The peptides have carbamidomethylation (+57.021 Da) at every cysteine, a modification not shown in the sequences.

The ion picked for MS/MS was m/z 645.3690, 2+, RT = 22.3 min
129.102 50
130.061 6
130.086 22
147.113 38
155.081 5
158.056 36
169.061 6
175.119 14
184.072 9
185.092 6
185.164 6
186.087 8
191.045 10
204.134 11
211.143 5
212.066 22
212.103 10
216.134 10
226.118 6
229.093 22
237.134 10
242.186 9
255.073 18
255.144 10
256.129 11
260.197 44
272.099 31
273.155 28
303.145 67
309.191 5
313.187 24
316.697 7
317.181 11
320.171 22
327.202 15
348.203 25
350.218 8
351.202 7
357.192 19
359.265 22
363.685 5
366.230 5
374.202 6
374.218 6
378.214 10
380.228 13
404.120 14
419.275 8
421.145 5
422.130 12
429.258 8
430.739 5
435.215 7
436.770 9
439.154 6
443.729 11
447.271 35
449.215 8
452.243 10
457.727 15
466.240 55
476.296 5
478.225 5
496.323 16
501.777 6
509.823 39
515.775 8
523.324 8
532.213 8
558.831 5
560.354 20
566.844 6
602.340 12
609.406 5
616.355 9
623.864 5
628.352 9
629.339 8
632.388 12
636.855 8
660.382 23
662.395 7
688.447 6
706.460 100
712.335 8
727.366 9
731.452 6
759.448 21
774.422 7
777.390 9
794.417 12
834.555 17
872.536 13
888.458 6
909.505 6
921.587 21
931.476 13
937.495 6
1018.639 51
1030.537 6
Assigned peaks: y1 +K = 147.11 | y2 +I = 260.20 | y3 +V = 359.27 | y4 +H = 496.32 | y5 +L = 609.41 | y6 +P = 706.46 | y7 +K = 834.56 | y8 +S = 921.59 | y9 +P = 1018.64 | y9^2+ = 509.82 | y10^2+ +N = 566.84 | b1 +(carb)-N = 158.06 | b2 +N = 272.10 | b7 = 794.42 | b8 +H = 931.48 | b8^2+ = 466.24 | b9 +V = 1030.54 | b9^2+ = 515.78 | y1-H2O = 129.10 | y1-NH3 = 130.09 | y2-H2O = 242.19 | b2-NH3 = 255.07 | b4-NH3 = 439.15 | b7-NH3 = 777.39 | b8-NH3^2+ = 457.73 | a1 = 130.06 | precursor-NH3^2+ = 636.86 | PS internal = 185.09 | PL internal = 211.14 | NP internal = 212.10 | SK internal = 216.13 | HV internal = 237.13 | PSK internal = 313.19 | PLH internal = 348.20 | LHV internal = 350.22 | PLHV internal = 447.27 | KPLH internal = 476.30 | PSKPL internal = 523.32 | PLHVI internal = 560.35 | PSKPLH internal = 660.38
Leading candidate: (carb)-NNPSKPLHVIK
Posterior probability: 99%
Elemental formula: C57H96N18O16; Theoretical neutral mass: 1288.7252 Da; Share of listed intensity explained: 57%; Protein's organism: Homo sapiens

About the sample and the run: The sample originates from Homo sapiens. Experimental condition: clinical group: histologically normal; time: fetal; material: testis; extract: basic reversed-phase peptide fractionation; method: basic reversed-phase fractionation, LTQ Orbitrap Elite; fraction: 19. Digest: trypsin. The method of fragmentation was HCD.